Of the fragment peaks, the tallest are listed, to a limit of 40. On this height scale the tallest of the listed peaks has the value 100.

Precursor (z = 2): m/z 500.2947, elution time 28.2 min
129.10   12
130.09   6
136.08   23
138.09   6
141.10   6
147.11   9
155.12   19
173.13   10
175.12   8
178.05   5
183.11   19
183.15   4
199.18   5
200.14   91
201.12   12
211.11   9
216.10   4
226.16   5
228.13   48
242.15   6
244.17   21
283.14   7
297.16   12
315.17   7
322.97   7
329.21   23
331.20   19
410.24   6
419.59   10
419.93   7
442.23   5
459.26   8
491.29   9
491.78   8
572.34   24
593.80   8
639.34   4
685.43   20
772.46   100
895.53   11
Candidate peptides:
1. NLSIIQSPK (0.99)
Modifications: none
Molecular formula: C44H78N12O14
Monoisotopic mass: 998.5760 Da
Bonds covered: 7 of 8
Peaks accounted for: 129.10 (y1-H2O); 130.09 (y1-NH3); 147.11 (y1); 173.13 (internal-LS-CO); 183.11 (internal-LS-H2O); 200.14 (a2); 201.12 (internal-LS); 211.11 (b2-NH3); 216.10 (internal-QS); 226.16 (y2-H2O); 228.13 (b2); 242.15 (internal-IQ); 244.17 (y2); 297.16 (b3-H2O); 315.17 (b3); 331.20 (y3); 410.24 (b4-H2O); 442.23 (y4-NH3); 459.26 (y4); 491.29 (parent-H2O++); 491.78 (parent-NH3++); 572.34 (y5); 685.43 (y6); 772.46 (y7)

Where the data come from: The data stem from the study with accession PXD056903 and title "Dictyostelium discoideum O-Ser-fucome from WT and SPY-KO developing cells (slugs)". The sample analysed here came from Dictyostelium discoideum. O-fucosylated proteins of Dictyostelium discoideum slugs were captured by immunoprecipitation with anti-O-Ser-fucose antibodies. Wild-type AX3 was compared with a spy knockout lacking the O-fucosyltransferase, using three biological replicates with three technical replicates each. Conditions of this sample: strain: AX3; genotype: wild type; treatment: immunoprecipitation with anti-O-Ser-fucose antibody; extract: anti-FOS immunoprecipitate. The digest was prepared with trypsin. The mass spectrometer used was Q Exactive Plus, with HCD as the fragmentation method.